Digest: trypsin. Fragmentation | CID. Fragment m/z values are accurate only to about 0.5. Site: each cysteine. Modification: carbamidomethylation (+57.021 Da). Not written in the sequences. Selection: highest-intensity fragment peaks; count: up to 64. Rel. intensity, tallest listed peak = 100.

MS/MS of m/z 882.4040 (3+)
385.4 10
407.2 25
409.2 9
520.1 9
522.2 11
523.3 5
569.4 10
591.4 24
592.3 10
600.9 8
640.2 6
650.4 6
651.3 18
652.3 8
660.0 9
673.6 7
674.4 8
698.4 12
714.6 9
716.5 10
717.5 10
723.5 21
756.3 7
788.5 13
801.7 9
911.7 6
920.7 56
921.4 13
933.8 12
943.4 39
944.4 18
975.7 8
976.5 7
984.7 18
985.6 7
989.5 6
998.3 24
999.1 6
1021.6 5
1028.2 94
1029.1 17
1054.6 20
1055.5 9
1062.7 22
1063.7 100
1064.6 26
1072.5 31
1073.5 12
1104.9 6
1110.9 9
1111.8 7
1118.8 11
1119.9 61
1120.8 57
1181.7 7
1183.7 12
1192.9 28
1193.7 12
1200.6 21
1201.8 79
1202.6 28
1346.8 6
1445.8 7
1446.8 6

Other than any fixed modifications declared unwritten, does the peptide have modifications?
Yes, namely oxidation on M20.

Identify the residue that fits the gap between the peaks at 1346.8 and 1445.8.
With a residue mass of 99.1, valine (V) matches the gap of 99.0.

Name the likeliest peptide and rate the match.
NEYLASQAPKDEVQEYEELM(ox)DK (0.99)

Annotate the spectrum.
407.2  b3
409.2  y3
522.2  y4
591.4  b5
592.3  b5 M+1
651.3  y5
652.3  y5 M+1
714.6  b13-H2O^2 or y11^2
723.5  b13^2
788.5  b7-H2O
801.7  y20^3
911.7  y15-H2O^2
920.7  y15^2
933.8  b16^2
943.4  y7
944.4  y7 M+1
975.7  y16-H2O^2
984.7  y16^2
998.3  b17^2
1028.2  y17^2
1062.7  b18^2
1063.7  y18^2
1072.5  y8
1073.5  y8 M+1
1119.9  y19^2
1183.7  b20-H2O^2
1192.9  b20^2 or y20-H2O^2
1200.6  y9
1201.8  y20^2
1346.8  b12
1445.8  b13
1446.8  b13 M+1

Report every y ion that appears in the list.
y3, y4, y5, y7, y8, y9, y15, y16, y17, y18, y19 and y20.

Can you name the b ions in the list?
b3, b5, b12, b13, b16, b17 and b18.

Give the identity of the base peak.
The ion y18^2 gives the peak at m/z 1063.7; it corresponds to the last 18 residues (ASQAPKDEVQEYEELMDK), charge 2+.

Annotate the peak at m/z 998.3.
m/z 998.3 is b17^2: the first 17 residues (NEYLASQAPKDEVQEYE), charge 2+.